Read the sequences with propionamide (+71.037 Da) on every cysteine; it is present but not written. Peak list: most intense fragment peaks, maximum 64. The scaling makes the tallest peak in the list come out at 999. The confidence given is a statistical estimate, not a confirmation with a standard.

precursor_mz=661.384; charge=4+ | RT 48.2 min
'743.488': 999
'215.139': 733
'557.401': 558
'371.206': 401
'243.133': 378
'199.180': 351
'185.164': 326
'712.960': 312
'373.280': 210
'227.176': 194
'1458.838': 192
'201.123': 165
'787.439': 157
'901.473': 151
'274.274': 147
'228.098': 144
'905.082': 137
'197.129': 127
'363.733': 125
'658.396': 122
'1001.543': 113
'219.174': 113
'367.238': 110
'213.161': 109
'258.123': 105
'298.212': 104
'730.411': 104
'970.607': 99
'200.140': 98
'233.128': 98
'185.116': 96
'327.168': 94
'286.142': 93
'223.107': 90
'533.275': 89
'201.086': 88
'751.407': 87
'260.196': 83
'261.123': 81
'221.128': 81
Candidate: EIISSASVVGLKPYVENIWALLLK
Posterior probability: 90%
Runners-up: none found
Observed mass: 2641.507 Da
Peak annotations:
'743.488': 999 = ?
'215.139': 733 = a2
'557.401': 558 = y5
'371.206': 401 = int. IWA
'243.133': 378 = b2
'199.180': 351 = int. II-CO
'185.164': 326 = ?
'712.960': 312 = ?
'373.280': 210 = y3
'227.176': 194 = int. II
'1458.838': 192 = y12
'201.123': 165 = int. IS
'787.439': 157 = ?
'901.473': 151 = ?
'274.274': 147 = ?
'228.098': 144 = ?
'905.082': 137 = ?
'197.129': 127 = ?
'363.733': 125 = y6-NH3(2+)
'658.396': 122 = ?
'1001.543': 113 = ?
'219.174': 113 = ?
'367.238': 110 = ?
'213.161': 109 = ?
'258.123': 105 = int. WA
'298.212': 104 = int. ALL
'730.411': 104 = ?
'970.607': 99 = y8
'200.140': 98 = ?
'233.128': 98 = int. PY-CO
'185.116': 96 = ?
'327.168': 94 = ?
'286.142': 93 = ?
'223.107': 90 = ?
'533.275': 89 = ?
'201.086': 88 = ?
'751.407': 87 = ?
'260.196': 83 = y2
'261.123': 81 = int. PY
'221.128': 81 = ?

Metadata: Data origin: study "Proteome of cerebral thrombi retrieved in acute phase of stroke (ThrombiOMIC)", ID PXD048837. Material from Homo sapiens was analysed. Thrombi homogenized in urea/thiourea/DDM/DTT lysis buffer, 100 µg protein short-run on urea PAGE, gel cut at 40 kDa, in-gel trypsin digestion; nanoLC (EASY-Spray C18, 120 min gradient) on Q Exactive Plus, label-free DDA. The sample: material: cerebral thrombus; clinical group: acute ischemic stroke with large vessel occlusion; treatment: mechanical thrombectomy; extract: gel portion 130-40 kDa, in-gel tryptic digest. The peptides result from digestion with trypsin. Which fragmentation method? HCD.